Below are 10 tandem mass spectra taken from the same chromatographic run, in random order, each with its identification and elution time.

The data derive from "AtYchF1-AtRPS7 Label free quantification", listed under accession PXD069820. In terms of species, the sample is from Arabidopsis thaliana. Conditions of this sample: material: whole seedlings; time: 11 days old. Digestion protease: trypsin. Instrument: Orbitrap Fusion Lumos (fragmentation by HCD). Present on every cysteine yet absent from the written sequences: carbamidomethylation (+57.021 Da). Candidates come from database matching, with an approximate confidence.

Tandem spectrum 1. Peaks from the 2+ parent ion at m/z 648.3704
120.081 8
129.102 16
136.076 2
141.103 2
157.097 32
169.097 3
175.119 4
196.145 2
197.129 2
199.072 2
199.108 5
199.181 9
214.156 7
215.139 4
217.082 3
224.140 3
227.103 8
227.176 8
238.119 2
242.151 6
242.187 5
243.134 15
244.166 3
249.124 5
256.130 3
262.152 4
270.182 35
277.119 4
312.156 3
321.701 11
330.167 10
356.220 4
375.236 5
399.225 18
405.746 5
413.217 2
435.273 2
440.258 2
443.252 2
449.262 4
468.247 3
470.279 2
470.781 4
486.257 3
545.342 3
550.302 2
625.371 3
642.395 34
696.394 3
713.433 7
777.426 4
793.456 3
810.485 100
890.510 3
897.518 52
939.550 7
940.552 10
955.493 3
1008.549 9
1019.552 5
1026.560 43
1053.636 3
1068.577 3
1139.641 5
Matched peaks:
- 175.119: y1 +R
- 262.152: y2 +S
- 375.236: y3 +I
- 545.342: y5 +GI
- 642.395: y6 +P
- 321.701: y6++
- 713.433: y7 +A
- 810.485: y8 +P
- 405.746: y8++
- 897.518: y9 +S
- 449.262: y9++
- 1026.560: y10 +E
- 1139.641: y11 +I
- 157.097: b1 +[Carbamyl]-L
- 270.182: b2 +I
- 399.225: b3 +E
- 486.257: b4 +S
- 625.371: y6-NH3
- 793.456: y8-NH3
- 440.258: y9-H2O++
- 1008.549: y10-H2O
- 468.247: b4-H2O
- 129.102: a1
- 242.187: a2
- 141.103: internal PA-CO
- 169.097: internal PA
- 199.072: internal ES-H2O
- 199.181: internal II-CO
- 215.139: internal IE-CO
- 217.082: internal ES
- 227.176: internal II
- 238.119: internal SPA-H2O
- 243.134: internal IE
- 256.130: internal SPA
- 312.156: internal IES-H2O
- 330.167: internal IES
Peptide call: [Carbamyl]-LIESPAPGIISR (prob. 0.85)
Eluted at 57.4 min

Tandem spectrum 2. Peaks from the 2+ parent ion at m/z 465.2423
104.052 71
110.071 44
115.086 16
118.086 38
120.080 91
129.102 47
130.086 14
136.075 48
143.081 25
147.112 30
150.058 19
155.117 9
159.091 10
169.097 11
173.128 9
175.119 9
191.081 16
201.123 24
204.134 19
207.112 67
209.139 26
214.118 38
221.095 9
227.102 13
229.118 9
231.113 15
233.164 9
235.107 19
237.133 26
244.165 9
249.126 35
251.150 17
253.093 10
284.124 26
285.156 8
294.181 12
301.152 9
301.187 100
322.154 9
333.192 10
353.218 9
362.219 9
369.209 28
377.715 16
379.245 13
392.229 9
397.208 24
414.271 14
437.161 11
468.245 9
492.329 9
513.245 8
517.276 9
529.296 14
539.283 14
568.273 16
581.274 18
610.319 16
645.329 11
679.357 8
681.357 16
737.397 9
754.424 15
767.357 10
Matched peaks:
- 118.086: y1 +V
- 249.126: y2 +M
- 645.329: y6
- 143.081: b2 +AA
- 214.118: b3 +A
- 285.156: b4 +A
- 568.273: b7 +PEG
- 681.357: b8 +L
- 115.086: a2
- 284.124: internal PEG
- 397.208: internal PEGL
- 104.052: immonium M
Peptide call: AAAAPEGLMV (prob. 0.99)
Eluted at 43.7 min

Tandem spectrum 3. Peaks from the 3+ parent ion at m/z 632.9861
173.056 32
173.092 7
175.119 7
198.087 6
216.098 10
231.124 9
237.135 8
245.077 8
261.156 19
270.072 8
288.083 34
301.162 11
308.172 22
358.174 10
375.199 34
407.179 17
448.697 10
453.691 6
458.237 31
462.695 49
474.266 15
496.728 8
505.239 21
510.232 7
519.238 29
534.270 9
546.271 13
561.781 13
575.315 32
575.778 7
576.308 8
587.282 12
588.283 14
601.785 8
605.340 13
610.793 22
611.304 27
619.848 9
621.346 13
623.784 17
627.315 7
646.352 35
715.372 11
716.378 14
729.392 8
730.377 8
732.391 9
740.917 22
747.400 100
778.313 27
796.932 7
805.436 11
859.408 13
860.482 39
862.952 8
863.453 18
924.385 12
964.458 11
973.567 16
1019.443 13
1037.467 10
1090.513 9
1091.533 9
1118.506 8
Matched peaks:
- 261.156: y3 +GGK
- 375.199: y4 +N
- 474.266: y5 +V
- 575.315: y6 +T
- 646.352: y7 +A
- 747.400: y8 +T
- 860.482: y9 +I
- 973.567: y10 +L
- 619.848: y12++ +HQ
- 740.917: y15++ +GGK
- 805.436: y16++ +E
- 862.952: y17++ +D
- 173.056: b2 +DG
- 288.083: b3 +D
- 924.385: b9
- 462.695: b9++
- 1037.467: b10 +L
- 519.238: b10++
- 575.778: b11++ +I
- 358.174: y4-NH3
- 729.392: y8-H2O
- 730.377: y8-NH3
- 270.072: b3-H2O
- 778.313: b8-H2O
- 453.691: b9-H2O++
- 510.232: b10-H2O++
- 627.315: parent-NH3+++
- 173.092: internal TA
- 245.077: internal DE
Peptide call: DGDEGGKHQLITATVNGGK (prob. 0.99)
Eluted at 16.5 min

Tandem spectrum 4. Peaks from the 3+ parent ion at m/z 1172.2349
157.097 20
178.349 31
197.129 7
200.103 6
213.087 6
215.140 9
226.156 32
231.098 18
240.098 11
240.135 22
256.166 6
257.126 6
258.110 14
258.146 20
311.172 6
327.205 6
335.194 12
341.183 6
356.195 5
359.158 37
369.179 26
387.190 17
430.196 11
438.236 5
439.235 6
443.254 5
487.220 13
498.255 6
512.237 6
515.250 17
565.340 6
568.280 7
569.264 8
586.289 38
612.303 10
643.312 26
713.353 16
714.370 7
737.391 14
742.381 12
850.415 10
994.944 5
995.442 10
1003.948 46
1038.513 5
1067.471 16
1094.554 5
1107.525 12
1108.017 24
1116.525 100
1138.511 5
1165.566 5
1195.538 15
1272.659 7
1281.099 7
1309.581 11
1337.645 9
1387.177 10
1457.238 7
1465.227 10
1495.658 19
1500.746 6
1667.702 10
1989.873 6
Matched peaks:
- 335.194: y3 +STK
- 498.255: y4 +Y
- 612.303: y5 +N
- 713.353: y6 +T
- 850.415: y7 +H
- 1067.471: y9 +GC
- 1138.511: y10 +A
- 1195.538: y11 +G
- 1309.581: y12 +N
- 1495.658: y13 +W
- 1667.702: y15 +GD
- 1003.948: y18++ +PIE
- 1116.525: y20++ +PK
- 1281.099: y23++ +TLD
- 1337.645: y24++ +L
- 1387.177: y25++ +V
- 1465.227: y27++ +GV
- 1500.746: y28++ +A
- 157.097: b1 +[Carbamyl]-I
- 258.146: b2 +T
- 387.190: b3 +E
- 515.250: b4 +Q
- 586.289: b5 +A
- 643.312: b6 +G
- 742.381: b7 +V
- 1989.873: y18-NH3
- 994.944: y18-H2O++
- 995.442: y18-NH3++
- 1107.525: y20-H2O++
- 1108.017: y20-NH3++
- 240.135: b2-H2O
- 369.179: b3-H2O
- 568.280: b5-H2O
- 569.264: b5-NH3
- 197.129: internal LT-H2O
- 200.103: internal QA
- 213.087: internal DP
- 215.140: internal LT
- 226.156: internal PK
- 231.098: internal TE
- 240.098: internal EQ-H2O
- 256.166: internal GVV
- 257.126: internal QAG
- 258.110: internal EQ
- 327.205: internal AGVV
- 341.183: internal DPK
- 356.195: internal QAGV
- 359.158: internal TEQ
- 430.196: internal TEQA
- 438.236: internal DPKP
- 443.254: internal LTLD
- 512.237: internal PIEGD
- 565.340: internal PKPIE
Peptide call: [Carbamyl]-ITEQAGVVLTLDPKPIEGDWNGAGCHTNYSTK (prob. 0.90)
Eluted at 56.7 min

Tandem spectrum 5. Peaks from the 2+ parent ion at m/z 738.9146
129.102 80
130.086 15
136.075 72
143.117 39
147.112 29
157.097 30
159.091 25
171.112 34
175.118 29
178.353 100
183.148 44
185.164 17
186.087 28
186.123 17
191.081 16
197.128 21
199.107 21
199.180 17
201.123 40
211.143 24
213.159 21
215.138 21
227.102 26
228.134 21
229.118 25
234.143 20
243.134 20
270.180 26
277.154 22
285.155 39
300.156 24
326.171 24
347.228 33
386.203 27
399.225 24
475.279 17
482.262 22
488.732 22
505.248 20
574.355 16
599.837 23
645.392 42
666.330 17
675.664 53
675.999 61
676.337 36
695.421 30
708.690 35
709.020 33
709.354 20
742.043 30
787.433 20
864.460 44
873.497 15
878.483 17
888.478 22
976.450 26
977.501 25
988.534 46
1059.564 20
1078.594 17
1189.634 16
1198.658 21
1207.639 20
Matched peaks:
- 147.112: y1 +K
- 234.143: y2 +S
- 347.228: y3 +L
- 864.460: y8
- 1078.594: y10 +TL
- 1207.639: y11 +E
- 157.097: b1 +[Carbamyl]-L
- 270.180: b2 +I
- 399.225: b3 +E
- 130.086: y1-NH3
- 1189.634: y11-H2O
- 482.262: b4-H2O
- 129.102: a1
Peptide call: [Carbamyl]-LIETLSTESILSK (prob. 0.85)
Eluted at 63.3 min

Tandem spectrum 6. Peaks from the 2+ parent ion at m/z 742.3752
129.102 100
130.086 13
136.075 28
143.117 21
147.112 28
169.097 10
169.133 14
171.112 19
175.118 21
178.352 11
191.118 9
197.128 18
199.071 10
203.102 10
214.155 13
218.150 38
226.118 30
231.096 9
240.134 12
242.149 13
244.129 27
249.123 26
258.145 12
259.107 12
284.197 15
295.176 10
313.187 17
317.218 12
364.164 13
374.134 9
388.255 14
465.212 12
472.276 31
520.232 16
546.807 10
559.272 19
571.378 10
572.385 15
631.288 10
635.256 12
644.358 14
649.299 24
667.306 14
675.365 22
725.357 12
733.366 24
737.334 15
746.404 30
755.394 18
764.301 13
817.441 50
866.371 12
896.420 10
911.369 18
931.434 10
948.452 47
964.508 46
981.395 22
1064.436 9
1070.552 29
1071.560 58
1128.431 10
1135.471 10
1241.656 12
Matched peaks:
- 147.112: y1 +K
- 218.150: y2 +A
- 317.218: y3 +V
- 388.255: y4 +A
- 675.365: y7 +GTE
- 746.404: y8 +A
- 817.441: y9 +A
- 964.508: y10 +F
- 546.807: y11++ +K
- 667.306: b5
- 129.102: y1-H2O
- 130.086: y1-NH3
- 259.107: b2-H2O
- 374.134: b3-H2O
- 649.299: b5-H2O
- 249.123: a2
- 733.366: parent-H2O++
- 242.149: internal AVA
Peptide call: EFDKFAAGTEAVAK (prob. 0.99)
Eluted at 25.5 min

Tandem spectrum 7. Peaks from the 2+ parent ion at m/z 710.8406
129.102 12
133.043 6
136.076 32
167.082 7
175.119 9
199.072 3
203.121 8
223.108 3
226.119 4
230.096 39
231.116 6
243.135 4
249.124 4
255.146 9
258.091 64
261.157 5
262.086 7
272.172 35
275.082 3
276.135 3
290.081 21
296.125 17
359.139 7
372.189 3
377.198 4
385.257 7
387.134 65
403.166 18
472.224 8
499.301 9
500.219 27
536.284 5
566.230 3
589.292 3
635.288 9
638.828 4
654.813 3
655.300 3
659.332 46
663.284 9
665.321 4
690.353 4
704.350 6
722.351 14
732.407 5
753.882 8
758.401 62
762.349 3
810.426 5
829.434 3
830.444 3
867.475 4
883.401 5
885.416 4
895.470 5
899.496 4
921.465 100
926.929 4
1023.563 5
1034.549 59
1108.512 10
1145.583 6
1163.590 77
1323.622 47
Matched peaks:
- 175.119: y1 +R
- 272.172: y2 +P
- 385.257: y3 +I
- 499.301: y4 +N
- 659.332: y5 +C
- 758.401: y6 +V
- 921.465: y7 +Y
- 1034.549: y8 +L
- 1163.590: y9 +E
- 1323.622: y10 +C
- 258.091: b2 +PC
- 387.134: b3 +E
- 500.219: b4 +L
- 663.284: b5 +Y
- 762.349: b6 +V
- 255.146: y2-NH3
- 1145.583: y9-H2O
- 230.096: a2
- 359.139: a3
- 472.224: a4
- 635.288: a5
- 243.135: internal EL
- 262.086: internal CE-CO
- 275.082: internal CN
- 290.081: internal CE
- 403.166: internal CEL
- 566.230: internal CELY
- 133.043: immonium C(cam)
- 136.076: immonium Y
Peptide call: PCELYVCNIPR (prob. 0.99)
Eluted at 35.2 min

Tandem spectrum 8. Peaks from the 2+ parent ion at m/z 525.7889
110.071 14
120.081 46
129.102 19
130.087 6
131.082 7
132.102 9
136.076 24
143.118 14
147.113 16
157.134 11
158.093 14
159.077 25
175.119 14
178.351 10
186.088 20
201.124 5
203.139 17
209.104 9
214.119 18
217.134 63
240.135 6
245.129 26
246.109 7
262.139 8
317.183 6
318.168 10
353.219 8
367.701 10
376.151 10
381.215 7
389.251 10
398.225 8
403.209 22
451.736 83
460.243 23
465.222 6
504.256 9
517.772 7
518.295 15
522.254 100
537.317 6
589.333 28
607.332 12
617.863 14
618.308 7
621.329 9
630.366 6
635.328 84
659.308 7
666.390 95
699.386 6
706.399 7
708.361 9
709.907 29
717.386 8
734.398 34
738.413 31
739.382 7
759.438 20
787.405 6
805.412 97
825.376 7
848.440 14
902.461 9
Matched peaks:
- 132.102: y1 +L
- 203.139: y2 +A
- 317.183: y3 +N
- 209.104: b2 +HA
- 465.222: b5 +ANA
- 635.328: b7 +GL
- 318.168: b7++
- 734.398: b8 +V
- 367.701: b8++
- 848.440: b9 +N
- 460.243: b10++ +A
- 607.332: a7
- 706.399: a8
- 110.071: immonium H
Peptide call: HAANAGLVNAL (prob. 0.99)
Eluted at 29.1 min

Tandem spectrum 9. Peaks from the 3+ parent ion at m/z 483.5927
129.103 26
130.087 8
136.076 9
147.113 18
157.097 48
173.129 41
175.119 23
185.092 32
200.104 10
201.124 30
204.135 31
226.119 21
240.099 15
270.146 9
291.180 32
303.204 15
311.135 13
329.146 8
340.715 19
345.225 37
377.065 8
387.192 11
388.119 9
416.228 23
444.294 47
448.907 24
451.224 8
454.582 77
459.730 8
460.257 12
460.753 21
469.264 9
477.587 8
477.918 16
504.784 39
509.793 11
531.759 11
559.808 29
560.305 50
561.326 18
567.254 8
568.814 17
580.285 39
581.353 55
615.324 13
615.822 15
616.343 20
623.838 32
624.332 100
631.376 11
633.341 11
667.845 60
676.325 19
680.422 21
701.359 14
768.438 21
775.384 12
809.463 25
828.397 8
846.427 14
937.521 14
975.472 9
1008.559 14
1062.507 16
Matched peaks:
- 175.119: y1 +R
- 345.225: y3 +AV
- 444.294: y4 +V
- 581.353: y5 +H
- 291.180: y5++
- 680.422: y6 +V
- 340.715: y6++
- 809.463: y7 +E
- 937.521: y8 +Q
- 469.264: y8++
- 1008.559: y9 +A
- 504.784: y9++
- 568.814: y10++ +Q
- 454.582: y12+++ +PQ
- 185.092: b2 +SP
- 460.257: y8-H2O++
- 460.753: y8-NH3++
- 559.808: y10-H2O++
- 560.305: y10-NH3++
- 623.838: y11-H2O++
- 624.332: y11-NH3++
- 157.097: a2
- 477.587: parent-H2O+++
- 477.918: parent-NH3+++
- 200.104: internal QA
- 226.119: internal PQ
- 311.135: internal AQE-H2O
- 329.146: internal AQE
Peptide call: SPQQAQEVHVAVR (prob. 0.99)
Eluted at 15.7 min

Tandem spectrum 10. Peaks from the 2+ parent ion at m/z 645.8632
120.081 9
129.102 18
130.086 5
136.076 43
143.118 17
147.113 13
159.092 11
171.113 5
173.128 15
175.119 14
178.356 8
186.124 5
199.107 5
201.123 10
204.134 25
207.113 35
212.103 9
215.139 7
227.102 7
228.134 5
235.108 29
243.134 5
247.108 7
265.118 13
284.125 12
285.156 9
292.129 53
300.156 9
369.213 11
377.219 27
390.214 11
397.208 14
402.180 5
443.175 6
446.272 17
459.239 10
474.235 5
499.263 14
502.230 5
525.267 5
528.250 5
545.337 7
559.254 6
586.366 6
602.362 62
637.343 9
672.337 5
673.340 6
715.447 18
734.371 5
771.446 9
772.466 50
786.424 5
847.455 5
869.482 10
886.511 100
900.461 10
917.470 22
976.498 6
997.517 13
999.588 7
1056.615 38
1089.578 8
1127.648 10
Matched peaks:
- 175.119: y1 +R
- 446.272: y4 +SLA
- 545.337: y5 +V
- 602.362: y6 +G
- 715.447: y7 +L
- 772.466: y8 +G
- 886.511: y9 +N
- 999.588: y10 +I
- 1056.615: y11 +G
- 1127.648: y12 +A
- 235.108: b2 +YA
- 292.129: b3 +G
- 869.482: y9-NH3
- 502.230: b5-NH3
- 559.254: b6-NH3
- 672.337: b7-NH3
- 207.113: a2
- 637.343: parent-NH3++
- 143.118: internal GI-CO
- 171.113: internal GI
- 173.128: internal SL-CO
- 201.123: internal SL
- 228.134: internal IN
- 285.156: internal GIN
- 136.076: immonium Y
Peptide call: YAGINGLGVSLAR (prob. 0.99)
Eluted at 43.8 min